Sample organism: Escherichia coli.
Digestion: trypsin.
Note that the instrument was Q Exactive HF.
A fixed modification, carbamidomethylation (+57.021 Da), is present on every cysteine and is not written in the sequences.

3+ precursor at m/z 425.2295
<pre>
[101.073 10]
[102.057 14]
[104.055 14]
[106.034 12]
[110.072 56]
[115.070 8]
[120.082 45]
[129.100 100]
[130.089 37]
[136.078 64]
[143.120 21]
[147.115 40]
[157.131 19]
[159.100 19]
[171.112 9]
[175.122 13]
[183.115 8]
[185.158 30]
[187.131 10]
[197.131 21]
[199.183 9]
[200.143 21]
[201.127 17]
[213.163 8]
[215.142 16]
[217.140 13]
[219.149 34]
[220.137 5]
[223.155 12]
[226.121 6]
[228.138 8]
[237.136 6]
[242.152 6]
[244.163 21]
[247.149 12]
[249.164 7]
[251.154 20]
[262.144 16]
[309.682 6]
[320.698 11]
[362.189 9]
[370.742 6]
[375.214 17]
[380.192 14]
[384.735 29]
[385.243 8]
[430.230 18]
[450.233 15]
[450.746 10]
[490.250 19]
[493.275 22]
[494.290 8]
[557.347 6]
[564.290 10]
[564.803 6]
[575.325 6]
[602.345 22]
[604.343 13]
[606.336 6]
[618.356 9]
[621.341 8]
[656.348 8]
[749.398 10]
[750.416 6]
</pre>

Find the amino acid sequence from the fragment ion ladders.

The precursor m/z of 425.2295 at charge 3+ translates to a neutral mass of 1272.667 Da.

y ladder (C-terminus first), start = water + proton (19.018):
y1 147.115: +128.097 = K
y2 262.144: +115.029 = D
y4 490.250: +228.106 = a gap that may be D + L/I, or E + V, or M + P (this step gives no order)
y5 618.356: +128.106 = K
MH+ exceeds the last y ion by 655.32, corresponding to residues left unassigned

b series, read from the N-terminus, beginning at a proton (1.007):
b2 251.154: +250.147 = a gap that may be H + L/I (this step gives no order)
b3 380.192: +129.038 = E
b4 493.275: +113.083 = L/I
b5 656.348: +163.073 = Y

That gives [250.147]ELYK[228.106]DK; these steps do not settle the rest. Leu and Ile weigh the same, so both are written L.

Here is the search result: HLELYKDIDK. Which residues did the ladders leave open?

HL accounts for the 250.147 gap (calc. 250.143).
DI accounts for the 228.106 gap (calc. 228.111).
Its calculated mass is 1272.671 Da, and the precursor gives 1272.667.

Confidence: very strong
Marked peaks: 136.078 [imm. Y]; 110.072 [imm. H]; 147.115 [y1]; 130.089 [y1-NH3]; 493.275 [b4]; 251.154 [b2]; 490.250 [y4]; 262.144 [y2]; 450.233 [b7++]; 102.057 [imm. E]; 380.192 [b3]; 223.155 [a2]; 247.149 [b4++]; 564.290 [b9++]; 618.356 [y5]; 362.189 [b3-H2O]; 656.348 [b5]; 309.682 [y5++]